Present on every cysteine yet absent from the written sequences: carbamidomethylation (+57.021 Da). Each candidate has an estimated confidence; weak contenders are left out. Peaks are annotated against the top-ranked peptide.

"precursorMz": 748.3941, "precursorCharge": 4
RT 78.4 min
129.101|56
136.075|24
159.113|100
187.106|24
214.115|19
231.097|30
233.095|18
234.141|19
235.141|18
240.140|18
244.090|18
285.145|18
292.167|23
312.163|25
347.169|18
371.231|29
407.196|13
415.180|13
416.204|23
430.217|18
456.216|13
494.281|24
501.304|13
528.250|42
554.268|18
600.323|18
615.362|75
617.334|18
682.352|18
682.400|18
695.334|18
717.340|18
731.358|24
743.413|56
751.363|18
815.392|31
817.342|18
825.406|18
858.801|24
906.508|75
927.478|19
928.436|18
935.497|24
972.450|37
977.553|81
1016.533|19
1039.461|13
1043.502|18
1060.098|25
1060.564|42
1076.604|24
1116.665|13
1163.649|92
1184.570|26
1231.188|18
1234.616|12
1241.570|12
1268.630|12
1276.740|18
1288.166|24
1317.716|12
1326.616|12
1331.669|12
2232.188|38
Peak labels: 615.362 -> y6, 906.508 -> y8 +YK, 977.553 -> y9 +A, 1076.604 -> y10 +V, 1163.649 -> y11 +S, 1276.740 -> y12 +L, 1016.533 -> y18^2+, 2232.188 -> y20 +LS, 858.801 -> y24^3+, 935.497 -> y26^3+ +TE, 187.106 -> b2 +SV, 456.216 -> b5-18, 159.113 -> a2, 244.090 -> internal EGG, 136.075 -> imm. Y
Best candidate: SVTEGGVELSNEERNLLSVAYKNVVGAR
Estimated confidence: strong, 90%
Modifications: none
Chemical formula: C127H212N38O45
Calculated mass: 2989.5469 Da
Precursor error: +0.1 ppm
Matched intensity: 38%
Cleavages seen: 10 of 27
Neutral mass: 2989.547 Da
Order taken from the database: S1-V2, T3-E4, G5-E8, L9-S10, N11-L16, Y21-K22, N23-R28

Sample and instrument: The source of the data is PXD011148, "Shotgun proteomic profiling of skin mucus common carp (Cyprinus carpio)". Species of origin: Cyprinus carpio. The sample: material: skin mucus; treatment: non-exposed control; group: non-exposed control. Enzyme: trypsin. Acquisition was done on TripleTOF 5600.